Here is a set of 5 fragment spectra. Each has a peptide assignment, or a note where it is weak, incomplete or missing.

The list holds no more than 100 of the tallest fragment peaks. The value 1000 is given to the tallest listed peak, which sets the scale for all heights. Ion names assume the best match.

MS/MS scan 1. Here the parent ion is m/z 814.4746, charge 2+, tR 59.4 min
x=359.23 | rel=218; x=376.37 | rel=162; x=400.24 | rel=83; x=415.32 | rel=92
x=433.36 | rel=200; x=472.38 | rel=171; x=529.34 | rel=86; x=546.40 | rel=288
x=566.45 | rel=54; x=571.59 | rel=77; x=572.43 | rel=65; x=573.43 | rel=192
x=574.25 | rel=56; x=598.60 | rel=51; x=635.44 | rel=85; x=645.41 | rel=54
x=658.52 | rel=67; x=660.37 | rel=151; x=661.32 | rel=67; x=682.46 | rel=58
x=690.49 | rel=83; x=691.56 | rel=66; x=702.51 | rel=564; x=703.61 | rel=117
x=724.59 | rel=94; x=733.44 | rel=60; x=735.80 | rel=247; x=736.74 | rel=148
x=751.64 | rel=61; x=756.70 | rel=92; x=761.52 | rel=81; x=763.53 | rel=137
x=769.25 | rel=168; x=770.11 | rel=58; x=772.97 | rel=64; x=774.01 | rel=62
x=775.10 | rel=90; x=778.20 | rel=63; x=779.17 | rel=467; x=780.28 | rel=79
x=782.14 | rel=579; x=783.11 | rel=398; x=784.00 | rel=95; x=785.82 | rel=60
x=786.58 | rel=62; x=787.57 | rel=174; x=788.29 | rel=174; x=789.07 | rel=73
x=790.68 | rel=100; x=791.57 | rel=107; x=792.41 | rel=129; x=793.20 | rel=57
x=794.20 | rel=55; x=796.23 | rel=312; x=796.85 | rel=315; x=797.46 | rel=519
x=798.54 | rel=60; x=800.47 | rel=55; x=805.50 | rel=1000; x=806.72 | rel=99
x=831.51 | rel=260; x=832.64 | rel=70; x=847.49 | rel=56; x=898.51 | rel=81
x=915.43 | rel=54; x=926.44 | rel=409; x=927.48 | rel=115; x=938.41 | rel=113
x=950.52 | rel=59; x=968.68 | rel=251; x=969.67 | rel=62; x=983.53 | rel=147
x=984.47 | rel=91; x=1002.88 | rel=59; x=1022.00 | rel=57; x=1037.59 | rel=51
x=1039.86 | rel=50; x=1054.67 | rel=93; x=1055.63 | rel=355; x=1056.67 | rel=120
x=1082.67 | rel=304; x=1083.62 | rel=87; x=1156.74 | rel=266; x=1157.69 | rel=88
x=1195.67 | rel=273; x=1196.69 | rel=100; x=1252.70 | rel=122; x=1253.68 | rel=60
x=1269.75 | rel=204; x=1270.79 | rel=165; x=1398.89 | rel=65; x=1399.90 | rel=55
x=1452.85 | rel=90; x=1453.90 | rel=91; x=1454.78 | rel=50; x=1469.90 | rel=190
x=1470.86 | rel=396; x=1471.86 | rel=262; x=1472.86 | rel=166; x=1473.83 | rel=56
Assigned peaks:
y(1): 376.37
y(2): 433.36
y(3): 546.40
y(4): 645.41
y(5): 702.51
y(6): 831.51
y(7): 968.68
y(8): 1055.63
y(9): 1156.74
y(10): 1269.75
y(10)++: 635.44
b(1): 359.23
b(2): 472.38
b(3): 573.43
b(4): 660.37
b(5): 797.46
b(6): 926.44
b(7): 983.53
b(8): 1082.67
b(9): 1195.67
b(10): 1252.70
y(2)-H2O: 415.32
y(3)-NH3: 529.34
y(8)-H2O: 1037.59
a(6): 898.51
precursor-H2O++: 805.50
b(3) isotope: 574.25
b(4) isotope: 661.32
y(5) isotope: 703.61
b(5) isotope: 798.54
y(6) isotope: 832.64
b(6) isotope: 927.48
y(7) isotope: 969.67
b(7) isotope: 984.47
y(8) isotope: 1056.67
b(8) isotope: 1083.62
y(9) isotope: 1157.69
b(9) isotope: 1196.69
b(10) isotope: 1253.68
y(10) isotope: 1270.79
Proposed peptide: (+229.16)-ELTSHQ(+0.98)GVLGK(+229.16)
Conf.: very strong, 99%
Theoretical neutral mass: 1626.9347 Da | Protein's organism: Homo sapiens

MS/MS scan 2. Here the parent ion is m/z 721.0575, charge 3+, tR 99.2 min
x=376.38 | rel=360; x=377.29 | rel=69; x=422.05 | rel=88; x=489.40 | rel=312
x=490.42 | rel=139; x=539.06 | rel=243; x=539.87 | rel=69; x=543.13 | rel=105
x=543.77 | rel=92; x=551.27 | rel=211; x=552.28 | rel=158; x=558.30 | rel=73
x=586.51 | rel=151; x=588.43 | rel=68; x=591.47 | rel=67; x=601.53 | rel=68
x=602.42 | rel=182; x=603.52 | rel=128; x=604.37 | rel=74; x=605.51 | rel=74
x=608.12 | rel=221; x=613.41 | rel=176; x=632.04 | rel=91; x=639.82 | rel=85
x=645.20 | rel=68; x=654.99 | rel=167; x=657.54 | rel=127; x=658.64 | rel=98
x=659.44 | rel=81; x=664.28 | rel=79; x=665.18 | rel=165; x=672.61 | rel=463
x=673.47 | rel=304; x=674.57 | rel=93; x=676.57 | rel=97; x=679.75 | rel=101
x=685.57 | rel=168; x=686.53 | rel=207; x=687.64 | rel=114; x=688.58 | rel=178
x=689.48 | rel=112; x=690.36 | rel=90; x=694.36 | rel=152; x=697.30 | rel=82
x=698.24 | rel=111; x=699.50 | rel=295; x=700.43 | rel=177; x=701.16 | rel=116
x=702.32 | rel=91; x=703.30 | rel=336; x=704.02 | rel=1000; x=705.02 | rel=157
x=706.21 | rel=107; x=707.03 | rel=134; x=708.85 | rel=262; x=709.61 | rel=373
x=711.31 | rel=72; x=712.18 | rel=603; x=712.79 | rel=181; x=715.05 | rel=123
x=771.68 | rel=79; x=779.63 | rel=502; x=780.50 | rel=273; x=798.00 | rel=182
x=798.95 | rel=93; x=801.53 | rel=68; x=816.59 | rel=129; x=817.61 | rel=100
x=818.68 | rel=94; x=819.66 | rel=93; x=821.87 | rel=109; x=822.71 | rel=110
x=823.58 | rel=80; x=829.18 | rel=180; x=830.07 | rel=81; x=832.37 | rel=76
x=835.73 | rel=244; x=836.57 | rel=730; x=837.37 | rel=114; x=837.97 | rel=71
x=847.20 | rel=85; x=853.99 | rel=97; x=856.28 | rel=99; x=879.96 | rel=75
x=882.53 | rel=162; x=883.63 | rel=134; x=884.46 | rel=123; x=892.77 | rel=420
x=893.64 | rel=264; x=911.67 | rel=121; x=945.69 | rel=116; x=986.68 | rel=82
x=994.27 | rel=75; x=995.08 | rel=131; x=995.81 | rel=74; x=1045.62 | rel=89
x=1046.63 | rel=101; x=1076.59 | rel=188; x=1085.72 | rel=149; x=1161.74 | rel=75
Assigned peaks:
y(1): 376.38
y(2): 489.40
y(3): 602.42
y(5): 816.59
y(6): 945.69
y(13)+++: 601.53
b(3): 591.47
b(9)++: 672.61
b(11)++: 779.63
b(12)++: 836.57
y(4)-H2O: 699.50
b(13)++ or y(13)-H2O++: 892.77
precursor-H2O+++: 715.05
y(1) isotope: 377.29
y(2) isotope: 490.42
y(4)-H2O isotope: 700.43
Proposed peptide: (+229.16)-ETMHN(+0.98)MQLEVDLLK(+229.16) picked at isotope +1
Conf.: weak, 45%
Could also be: (+229.16)-ETMHNMQLEVDLLK(+229.16) picked at isotope +2 - weak, 40%
Deamidation and a 13C precursor both add about 1 Da.
Protein's organism: Homo sapiens

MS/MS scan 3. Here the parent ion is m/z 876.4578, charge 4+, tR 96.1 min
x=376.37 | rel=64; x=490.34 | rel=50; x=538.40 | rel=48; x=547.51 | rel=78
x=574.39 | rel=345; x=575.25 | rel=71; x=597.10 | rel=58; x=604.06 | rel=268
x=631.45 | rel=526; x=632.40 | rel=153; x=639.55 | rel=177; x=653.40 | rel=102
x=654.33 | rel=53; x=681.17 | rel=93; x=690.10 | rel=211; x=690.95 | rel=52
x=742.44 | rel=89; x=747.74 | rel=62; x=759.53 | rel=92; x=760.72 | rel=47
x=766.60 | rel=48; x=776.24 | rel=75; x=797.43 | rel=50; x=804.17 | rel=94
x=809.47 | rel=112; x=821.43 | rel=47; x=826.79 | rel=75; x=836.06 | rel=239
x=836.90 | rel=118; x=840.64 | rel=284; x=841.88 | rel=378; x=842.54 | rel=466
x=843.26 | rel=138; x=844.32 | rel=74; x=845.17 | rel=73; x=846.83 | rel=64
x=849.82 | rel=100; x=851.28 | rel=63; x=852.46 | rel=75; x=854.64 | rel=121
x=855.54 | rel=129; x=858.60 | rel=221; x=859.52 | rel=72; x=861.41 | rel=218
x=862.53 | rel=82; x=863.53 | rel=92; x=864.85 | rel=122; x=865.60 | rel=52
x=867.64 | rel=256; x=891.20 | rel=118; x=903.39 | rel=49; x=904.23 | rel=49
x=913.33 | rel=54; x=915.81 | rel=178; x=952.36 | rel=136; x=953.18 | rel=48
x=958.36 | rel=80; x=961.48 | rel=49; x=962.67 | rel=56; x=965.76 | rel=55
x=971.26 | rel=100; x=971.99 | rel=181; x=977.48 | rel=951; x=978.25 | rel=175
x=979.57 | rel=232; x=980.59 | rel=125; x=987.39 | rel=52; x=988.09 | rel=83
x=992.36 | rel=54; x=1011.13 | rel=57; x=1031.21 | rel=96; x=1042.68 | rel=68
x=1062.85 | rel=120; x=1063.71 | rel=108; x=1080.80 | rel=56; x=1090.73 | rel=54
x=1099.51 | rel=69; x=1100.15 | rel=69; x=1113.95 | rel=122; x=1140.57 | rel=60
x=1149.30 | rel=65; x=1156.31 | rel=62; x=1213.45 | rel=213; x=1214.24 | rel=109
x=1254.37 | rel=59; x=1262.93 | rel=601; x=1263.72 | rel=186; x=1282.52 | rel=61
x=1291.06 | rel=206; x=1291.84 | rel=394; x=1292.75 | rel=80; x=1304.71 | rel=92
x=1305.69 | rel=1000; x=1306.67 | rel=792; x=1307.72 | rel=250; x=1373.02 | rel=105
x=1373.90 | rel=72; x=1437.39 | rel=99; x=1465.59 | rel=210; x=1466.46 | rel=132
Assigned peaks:
y(1): 376.37
y(3): 574.39
y(4): 631.45
y(5): 759.53
y(7): 979.57
y(7)++: 490.34
y(16)++: 977.48
y(19)++: 1113.95
y(20)++: 1149.30
b(8)++: 547.51
b(9)++: 604.06
b(10)++: 639.55
b(11)++: 690.10
b(14)++: 840.64
b(15)++: 891.20
b(18)++: 1042.68
b(20)++: 1156.31
b(21)++: 1213.45
b(22)++: 1262.93
b(23)++: 1291.06
b(24)++: 1373.02
b(26)++: 1465.59
y(5)-NH3: 742.44
y(7)-H2O: 961.48
y(3) isotope: 575.25
y(5) isotope: 760.72
y(7) isotope: 980.59
Proposed peptide: (+229.16)-HGIILNSEIATN(+0.98)GETSDTLNNVGYQGPTK(+229.16)
Conf.: strong, 85%
Theoretical neutral mass: 3501.7993 Da | Protein's organism: Homo sapiens

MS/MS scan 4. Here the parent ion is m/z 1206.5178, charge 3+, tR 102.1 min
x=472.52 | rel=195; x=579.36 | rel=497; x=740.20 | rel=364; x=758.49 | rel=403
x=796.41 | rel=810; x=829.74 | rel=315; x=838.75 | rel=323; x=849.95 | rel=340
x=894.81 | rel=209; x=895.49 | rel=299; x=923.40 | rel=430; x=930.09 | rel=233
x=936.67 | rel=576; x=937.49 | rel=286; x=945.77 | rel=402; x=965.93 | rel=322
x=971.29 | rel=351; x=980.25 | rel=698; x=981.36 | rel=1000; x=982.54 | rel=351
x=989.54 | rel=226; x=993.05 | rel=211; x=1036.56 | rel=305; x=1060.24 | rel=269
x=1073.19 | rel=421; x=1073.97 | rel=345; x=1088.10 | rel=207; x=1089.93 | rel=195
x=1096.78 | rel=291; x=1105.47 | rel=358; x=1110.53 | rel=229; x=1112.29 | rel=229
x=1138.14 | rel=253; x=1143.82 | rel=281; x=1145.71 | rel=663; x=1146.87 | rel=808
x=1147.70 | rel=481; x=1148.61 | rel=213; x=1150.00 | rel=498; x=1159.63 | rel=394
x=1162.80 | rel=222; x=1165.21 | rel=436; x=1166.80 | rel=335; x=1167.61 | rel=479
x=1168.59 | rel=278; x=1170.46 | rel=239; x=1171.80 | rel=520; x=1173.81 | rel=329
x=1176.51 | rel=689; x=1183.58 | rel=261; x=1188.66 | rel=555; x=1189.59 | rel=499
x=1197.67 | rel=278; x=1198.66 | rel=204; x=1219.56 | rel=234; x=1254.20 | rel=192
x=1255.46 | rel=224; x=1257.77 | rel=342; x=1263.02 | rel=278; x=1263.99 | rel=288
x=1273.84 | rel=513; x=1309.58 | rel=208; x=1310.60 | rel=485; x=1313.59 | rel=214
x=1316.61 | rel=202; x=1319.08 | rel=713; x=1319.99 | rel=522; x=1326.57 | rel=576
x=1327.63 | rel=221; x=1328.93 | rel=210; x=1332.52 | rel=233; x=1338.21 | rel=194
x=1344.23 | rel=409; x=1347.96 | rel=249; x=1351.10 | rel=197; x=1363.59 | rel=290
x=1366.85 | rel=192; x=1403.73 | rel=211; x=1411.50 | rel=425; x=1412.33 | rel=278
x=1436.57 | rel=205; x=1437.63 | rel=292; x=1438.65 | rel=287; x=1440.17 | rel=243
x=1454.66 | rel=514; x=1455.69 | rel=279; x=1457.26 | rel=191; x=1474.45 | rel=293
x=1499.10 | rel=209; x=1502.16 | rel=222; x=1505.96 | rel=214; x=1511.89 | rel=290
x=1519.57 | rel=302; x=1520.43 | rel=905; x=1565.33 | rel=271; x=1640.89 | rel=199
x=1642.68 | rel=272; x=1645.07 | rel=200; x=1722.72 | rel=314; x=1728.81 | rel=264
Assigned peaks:
y(4): 579.36
y(6): 796.41
y(8): 981.36
y(9): 1110.53
y(11): 1326.57
y(12): 1454.66
y(16)++: 971.29
y(19)++: 1145.71
b(6): 923.40
b(7): 1036.56
b(8): 1167.61
b(14)++: 945.77
b(19)++: 1254.20
b(22)++: 1411.50
b(24)++: 1519.57
y(12)-H2O: 1436.57
y(12)-NH3: 1437.63
b(21)-H2O++: 1338.21
b(11)++ or a(5): 758.49
y(8) isotope: 982.54
b(8) isotope: 1168.59
y(12)-NH3 isotope: 1438.65
y(12) isotope: 1455.69
Proposed peptide: (+229.16)-IEPC(+57.02)GHLMC(+57.02)TSC(+57.02)LTSWQESEGQGC(+57.02)PFC(+57.02)R picked at isotope +1
Conf.: moderate, 70%
Could also be: (+229.16)-IEPC(+57.02)GHLMC(+57.02)TSC(+57.02)LTSWQ(+0.98)ESEGQGC(+57.02)PFC(+57.02)R - very weak, 25%
Deamidation and a 13C precursor both add about 1 Da.
Protein's organism: Homo sapiens

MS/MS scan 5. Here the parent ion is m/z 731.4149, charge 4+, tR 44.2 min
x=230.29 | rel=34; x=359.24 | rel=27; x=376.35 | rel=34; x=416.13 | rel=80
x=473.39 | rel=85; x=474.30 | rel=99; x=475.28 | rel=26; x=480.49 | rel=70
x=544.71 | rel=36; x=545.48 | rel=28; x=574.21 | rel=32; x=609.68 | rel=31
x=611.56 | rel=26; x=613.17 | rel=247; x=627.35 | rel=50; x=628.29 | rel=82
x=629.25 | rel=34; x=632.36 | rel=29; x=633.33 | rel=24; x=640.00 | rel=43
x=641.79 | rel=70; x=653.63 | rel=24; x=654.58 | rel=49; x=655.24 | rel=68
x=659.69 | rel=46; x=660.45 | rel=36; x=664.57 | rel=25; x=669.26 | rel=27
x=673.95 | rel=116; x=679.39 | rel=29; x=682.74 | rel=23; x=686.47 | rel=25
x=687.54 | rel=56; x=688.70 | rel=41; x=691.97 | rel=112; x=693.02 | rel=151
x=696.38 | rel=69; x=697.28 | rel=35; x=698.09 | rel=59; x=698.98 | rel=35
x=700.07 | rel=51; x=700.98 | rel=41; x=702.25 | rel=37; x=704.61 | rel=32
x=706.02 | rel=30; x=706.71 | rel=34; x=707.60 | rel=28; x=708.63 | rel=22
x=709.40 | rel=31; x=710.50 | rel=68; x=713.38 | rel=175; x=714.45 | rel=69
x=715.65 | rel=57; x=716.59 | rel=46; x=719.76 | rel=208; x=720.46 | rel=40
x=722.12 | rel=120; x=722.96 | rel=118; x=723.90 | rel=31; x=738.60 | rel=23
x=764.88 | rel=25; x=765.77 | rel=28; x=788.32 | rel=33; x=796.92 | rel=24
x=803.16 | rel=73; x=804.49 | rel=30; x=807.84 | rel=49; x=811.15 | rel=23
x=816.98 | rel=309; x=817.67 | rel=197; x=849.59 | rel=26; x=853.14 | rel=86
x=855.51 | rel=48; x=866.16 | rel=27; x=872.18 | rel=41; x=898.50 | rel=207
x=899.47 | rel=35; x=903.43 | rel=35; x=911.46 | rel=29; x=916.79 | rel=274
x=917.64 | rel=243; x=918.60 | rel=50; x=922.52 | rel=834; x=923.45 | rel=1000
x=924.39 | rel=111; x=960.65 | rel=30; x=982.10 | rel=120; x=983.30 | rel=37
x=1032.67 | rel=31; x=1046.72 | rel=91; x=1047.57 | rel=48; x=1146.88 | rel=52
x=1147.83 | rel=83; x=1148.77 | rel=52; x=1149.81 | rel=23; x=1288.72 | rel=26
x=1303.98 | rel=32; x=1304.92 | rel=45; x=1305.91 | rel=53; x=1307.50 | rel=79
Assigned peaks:
y(1): 376.35
y(2): 473.39
y(7)++: 673.95
y(12)+++: 816.98
b(2): 474.30
b(4): 960.65
b(8)++: 853.14
b(11)++: 1046.72
y(3)++ or b(3)++: 416.13
b(2) isotope: 475.28
Proposed peptide: (+229.16)-EDK(+229.16)EK(+229.16)EEEEEEK(+229.16)PK(+229.16) picked at isotope +1
Conf.: very strong, 99%
Theoretical neutral mass: 2920.6255 Da | Protein's organism: Homo sapiens

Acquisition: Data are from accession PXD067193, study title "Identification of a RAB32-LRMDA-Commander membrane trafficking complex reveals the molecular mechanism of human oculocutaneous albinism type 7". Species: Homo sapiens. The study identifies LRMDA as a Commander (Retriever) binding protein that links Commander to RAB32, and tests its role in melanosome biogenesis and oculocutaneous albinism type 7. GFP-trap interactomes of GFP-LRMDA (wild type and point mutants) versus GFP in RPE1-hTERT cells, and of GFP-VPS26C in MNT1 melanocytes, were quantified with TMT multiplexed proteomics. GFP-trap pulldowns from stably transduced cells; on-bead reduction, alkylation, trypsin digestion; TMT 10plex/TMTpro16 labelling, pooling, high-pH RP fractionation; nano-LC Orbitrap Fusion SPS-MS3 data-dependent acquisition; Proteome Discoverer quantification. Experimental condition: material: GFP-trap pulldown from cultured cells; treatment: GFP-trap pull-down; method: TMT 10plex, high-pH fractionated, SPS-MS3, Proteome Discoverer result file. Enzyme: trypsin. Peptide fragmentation: CID. MS2 resolution: low (0.5 m/z tolerance).